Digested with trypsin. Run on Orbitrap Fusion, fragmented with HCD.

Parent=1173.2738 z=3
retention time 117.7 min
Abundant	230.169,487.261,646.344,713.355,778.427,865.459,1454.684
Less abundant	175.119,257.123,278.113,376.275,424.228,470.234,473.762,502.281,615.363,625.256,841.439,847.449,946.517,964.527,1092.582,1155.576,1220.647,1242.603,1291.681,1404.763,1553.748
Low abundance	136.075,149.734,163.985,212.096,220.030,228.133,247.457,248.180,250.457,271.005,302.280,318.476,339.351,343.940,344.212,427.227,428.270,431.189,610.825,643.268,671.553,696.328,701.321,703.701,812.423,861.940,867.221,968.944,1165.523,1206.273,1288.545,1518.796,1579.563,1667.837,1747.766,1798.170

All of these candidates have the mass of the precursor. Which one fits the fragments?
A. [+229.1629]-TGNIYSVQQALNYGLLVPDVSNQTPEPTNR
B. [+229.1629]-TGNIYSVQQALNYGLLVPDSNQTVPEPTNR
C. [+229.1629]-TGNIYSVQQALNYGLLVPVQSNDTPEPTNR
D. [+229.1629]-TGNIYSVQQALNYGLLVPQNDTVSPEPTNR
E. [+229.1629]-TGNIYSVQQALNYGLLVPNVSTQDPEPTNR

Candidate B.

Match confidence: 99%
Interpreted peaks: 713.355 y6, 1454.684 y13, 230.169 cleaved tag, 487.261 y4, 865.459 b6, 778.427 b5, 1291.681 b10, 964.527 b7, 1242.603 y11, 1092.582 b8, 1220.647 b9, 278.113 internal-NY, 847.449 b6-H2O, 615.363 b4, 470.234 y4-NH3, 1404.763 b11, 946.517 b7-H2O, 502.281 b3, 175.119 y1, 1155.576 y10, 257.123 internal-QQ, 1553.748 y14, 696.328 y6-NH3, 136.075 imm. Y, 812.423 y7, 643.268 internal-PDSNQT, 431.189 internal-SNQT, 228.133 internal-NI, 1518.796 b12, 427.227 internal-VQQA